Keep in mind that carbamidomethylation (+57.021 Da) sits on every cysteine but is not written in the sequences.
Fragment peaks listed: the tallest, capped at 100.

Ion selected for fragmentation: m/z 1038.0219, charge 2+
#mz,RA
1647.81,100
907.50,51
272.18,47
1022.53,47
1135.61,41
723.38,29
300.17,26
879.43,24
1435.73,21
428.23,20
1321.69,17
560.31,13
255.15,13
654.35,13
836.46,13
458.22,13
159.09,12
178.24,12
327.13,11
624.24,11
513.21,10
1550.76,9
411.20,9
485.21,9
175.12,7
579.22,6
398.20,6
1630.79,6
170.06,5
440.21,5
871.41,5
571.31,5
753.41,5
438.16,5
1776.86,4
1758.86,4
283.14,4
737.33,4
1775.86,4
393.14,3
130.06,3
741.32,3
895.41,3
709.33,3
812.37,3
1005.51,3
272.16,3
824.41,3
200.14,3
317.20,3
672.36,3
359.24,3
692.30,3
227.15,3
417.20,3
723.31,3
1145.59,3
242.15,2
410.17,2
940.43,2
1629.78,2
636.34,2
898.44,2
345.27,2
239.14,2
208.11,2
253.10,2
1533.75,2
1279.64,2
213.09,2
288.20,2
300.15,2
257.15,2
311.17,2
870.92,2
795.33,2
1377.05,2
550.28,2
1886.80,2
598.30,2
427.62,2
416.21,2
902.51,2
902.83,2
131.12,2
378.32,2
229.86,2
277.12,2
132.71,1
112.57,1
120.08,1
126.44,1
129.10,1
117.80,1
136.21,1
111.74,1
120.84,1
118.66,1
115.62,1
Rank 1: WLQPDNWLDAIYSNALR
ID confidence: 50%
Alternative assignments: WLQPDNWIDAIYSNALR (50%)
Mass alone cannot separate the I and L versions.
Precursor neutral mass: 2074.029 Da
Peak assignments for the first candidate:
159.09  imm(W)
175.12  y1+
213.09  PD internal
242.15  LQ internal
272.18  a2+
288.20  y2+
300.15  LDA internal
300.17  b2+
327.13  PDN internal
359.24  y3+
411.20  b3-NH3+
428.23  b3+
513.21  PDNW internal
560.31  y5+
723.38  y6+
737.33  b6-NH3+
741.32  PDNWLD internal
824.41  y14++
836.46  y7+
879.43  y15-H2O++
907.50  y8+
940.43  b7+
1005.51  y9-NH3+
1022.53  y9+
1135.61  y10+
1321.69  y11+
1435.73  y12+
1550.76  y13+
1630.79  y14-NH3+
1647.81  y14+
1758.86  y15-NH3+
1775.86  y15+
1776.86  y15+ 13C

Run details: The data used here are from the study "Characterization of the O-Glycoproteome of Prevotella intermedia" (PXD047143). Origin (species): Prevotella intermedia ATCC 25611 = DSM 20706. Digested with trypsin. Which instrument? Orbitrap Fusion Lumos.